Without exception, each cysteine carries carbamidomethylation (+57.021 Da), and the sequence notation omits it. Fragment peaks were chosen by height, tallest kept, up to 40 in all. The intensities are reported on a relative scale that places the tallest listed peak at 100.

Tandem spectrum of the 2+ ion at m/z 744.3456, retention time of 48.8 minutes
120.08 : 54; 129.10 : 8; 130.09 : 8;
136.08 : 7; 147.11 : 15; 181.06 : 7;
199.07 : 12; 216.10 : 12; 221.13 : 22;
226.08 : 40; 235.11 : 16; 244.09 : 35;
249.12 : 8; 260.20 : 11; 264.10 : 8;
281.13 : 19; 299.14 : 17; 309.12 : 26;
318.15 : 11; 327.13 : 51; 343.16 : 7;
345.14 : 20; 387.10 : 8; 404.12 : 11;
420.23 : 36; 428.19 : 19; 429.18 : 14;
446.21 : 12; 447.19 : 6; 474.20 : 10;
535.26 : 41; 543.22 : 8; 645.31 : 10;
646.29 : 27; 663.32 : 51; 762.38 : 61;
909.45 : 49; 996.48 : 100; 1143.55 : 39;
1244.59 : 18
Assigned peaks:
  147.11 y(1)
  260.20 y(2)
  420.23 y(3)
  535.26 y(4)
  663.32 y(5)
  762.38 y(6)
  909.45 y(7)
  996.48 y(8)
  1143.55 y(9)
  1244.59 y(10)
  244.09 b(2)
  345.14 b(3)
  129.10 y(1)-H2O
  130.09 y(1)-NH3
  645.31 y(5)-H2O
  646.29 y(5)-NH3
  226.08 b(2)-H2O
  327.13 b(3)-H2O
  474.20 b(4)-H2O
  216.10 a(2)
  221.13 internal TF-CO
  235.11 internal FS
  249.12 internal TF
  343.16 internal VQD
  404.12 internal QDC
  120.08 immonium F
Proposed peptide: ENTFSFVQDCLK - near certain
PTMs: only the fixed ones
Chemical formula: C65H98N16O22S
Calculated monoisotopic mass: 1486.6762 Da
Precursor mass error: +0.3 ppm
Share of listed intensity explained: 81%
Backbone bonds with an ion: 10 of 11
Neutral mass: 1486.677 Da
Residues the ladder does not order: E1-N2

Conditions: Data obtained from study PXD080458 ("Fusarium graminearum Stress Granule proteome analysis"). Species of origin: Fusarium graminearum. Recorded for this sample: extract: stress granule-enriched fraction. Protease: trypsin. Instrument: Q Exactive.